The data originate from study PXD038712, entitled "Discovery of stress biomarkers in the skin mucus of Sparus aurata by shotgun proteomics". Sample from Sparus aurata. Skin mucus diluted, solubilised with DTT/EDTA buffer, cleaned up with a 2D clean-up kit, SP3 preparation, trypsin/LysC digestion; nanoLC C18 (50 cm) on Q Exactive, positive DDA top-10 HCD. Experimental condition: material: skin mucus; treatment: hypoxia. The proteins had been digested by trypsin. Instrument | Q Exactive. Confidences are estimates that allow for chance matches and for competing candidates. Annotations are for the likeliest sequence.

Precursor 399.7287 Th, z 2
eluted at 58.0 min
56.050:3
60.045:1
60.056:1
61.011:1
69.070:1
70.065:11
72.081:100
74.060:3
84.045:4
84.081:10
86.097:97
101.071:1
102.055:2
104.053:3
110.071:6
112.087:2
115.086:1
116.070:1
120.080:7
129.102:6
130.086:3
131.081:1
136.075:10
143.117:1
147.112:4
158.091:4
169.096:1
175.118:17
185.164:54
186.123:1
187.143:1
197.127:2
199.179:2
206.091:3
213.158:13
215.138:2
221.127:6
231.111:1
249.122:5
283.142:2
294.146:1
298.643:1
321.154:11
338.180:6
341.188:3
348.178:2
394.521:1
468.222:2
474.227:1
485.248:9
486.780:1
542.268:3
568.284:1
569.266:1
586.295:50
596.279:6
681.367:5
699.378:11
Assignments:
y1	175.118
y5	586.295
y6	699.378
b2	213.158
y1-NH3	158.091
y5-H2O	568.284
y5-NH3	569.266
y6-H2O	681.367
y6-H2O 2+	341.188
a2	185.164
Imm-P	70.065
Imm-V	72.081
Imm-E-H2O	84.045
Imm-L/I	86.097
Imm-E	102.055
Imm-R-NH3	112.087
ID: VIAENPR [0.70]; alternatively none of these [0.30]
Observed mass: 797.443 Da